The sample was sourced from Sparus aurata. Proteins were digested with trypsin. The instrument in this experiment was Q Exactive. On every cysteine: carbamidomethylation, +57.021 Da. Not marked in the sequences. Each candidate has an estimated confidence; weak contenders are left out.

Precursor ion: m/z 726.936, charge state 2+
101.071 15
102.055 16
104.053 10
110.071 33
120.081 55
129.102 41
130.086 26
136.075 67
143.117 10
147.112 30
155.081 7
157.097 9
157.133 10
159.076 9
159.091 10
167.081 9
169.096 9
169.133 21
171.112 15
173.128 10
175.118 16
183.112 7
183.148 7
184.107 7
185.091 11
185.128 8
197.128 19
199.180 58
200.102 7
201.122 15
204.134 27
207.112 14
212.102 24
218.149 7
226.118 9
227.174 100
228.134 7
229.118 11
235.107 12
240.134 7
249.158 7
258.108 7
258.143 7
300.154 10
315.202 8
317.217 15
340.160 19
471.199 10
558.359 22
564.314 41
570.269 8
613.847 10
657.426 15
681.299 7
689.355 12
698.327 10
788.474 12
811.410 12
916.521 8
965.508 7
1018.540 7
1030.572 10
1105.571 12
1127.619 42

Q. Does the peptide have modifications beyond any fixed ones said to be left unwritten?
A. No reportable modification.

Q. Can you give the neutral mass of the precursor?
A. Result 1451.857 Da; calc: (m/z − 1.00728) × 2.

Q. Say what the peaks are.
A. 101.071 [imm. Q], 104.053 [imm. M], 129.102 [y1-H2O], 130.086 [y1-NH3], 147.112 [y1], 199.180 [a2], 204.134 [y2], 227.174 [b2], 228.134 [int VGA], 317.217 [y3], 340.160 [int PNQ], 471.199 [int PNQM], 558.359 [y6], 564.314 [y11++], 570.269 [int PNQMV], 613.847 [y12++], 657.426 [y7], 916.521 [y9], 1030.572 [y10], 1127.619 [y11]

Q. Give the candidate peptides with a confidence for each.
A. ILVPNQMVGAIIGK, 99%